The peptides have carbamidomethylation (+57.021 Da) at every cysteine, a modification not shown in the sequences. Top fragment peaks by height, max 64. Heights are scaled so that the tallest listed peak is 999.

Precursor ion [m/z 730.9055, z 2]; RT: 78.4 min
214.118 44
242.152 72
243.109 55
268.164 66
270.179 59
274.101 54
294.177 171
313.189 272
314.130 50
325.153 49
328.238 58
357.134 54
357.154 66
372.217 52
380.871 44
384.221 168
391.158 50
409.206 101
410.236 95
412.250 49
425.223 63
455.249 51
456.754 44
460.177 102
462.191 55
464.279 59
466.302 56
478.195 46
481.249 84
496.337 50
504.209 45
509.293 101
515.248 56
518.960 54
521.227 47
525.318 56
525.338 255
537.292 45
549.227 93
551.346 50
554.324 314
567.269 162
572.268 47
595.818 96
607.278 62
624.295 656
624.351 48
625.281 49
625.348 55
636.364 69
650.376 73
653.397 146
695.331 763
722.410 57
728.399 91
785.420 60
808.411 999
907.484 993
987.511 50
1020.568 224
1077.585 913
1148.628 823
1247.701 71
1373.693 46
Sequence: VNVAGLVLAGSADFK (prob. 99%)
Molecular formula: C66H109N17O20 | Calculated mass: 1459.8035 Da | Precursor mass error: -4.8 ppm | Intensity explained: 72% | Backbone bonds with an ion: 11 of 14 | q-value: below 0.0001 | Neutral mass: 1459.796 Da
Annotated peaks: 214.118 (b2) | 270.179 (int GLV) | 274.101 (int SAD) | 294.177 (y2) | 313.189 (b3) | 384.221 (b4) | 409.206 (y3) | 537.292 (b6-17) | 554.324 (b6) | 567.269 (y5) | 607.278 (y6-17) | 624.295 (y6) | 624.351 (y13(2+)) | 636.364 (b7-17) | 653.397 (b7) | 695.331 (y7) | 808.411 (y8) | 907.484 (y9) | 1020.568 (y10) | 1077.585 (y11) | 1148.628 (y12) | 1247.701 (y13)

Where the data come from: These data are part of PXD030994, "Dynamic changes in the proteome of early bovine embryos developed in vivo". The biological material was derived from Bos taurus. Protease: trypsin. Mass spectrometer: timsTOF Pro.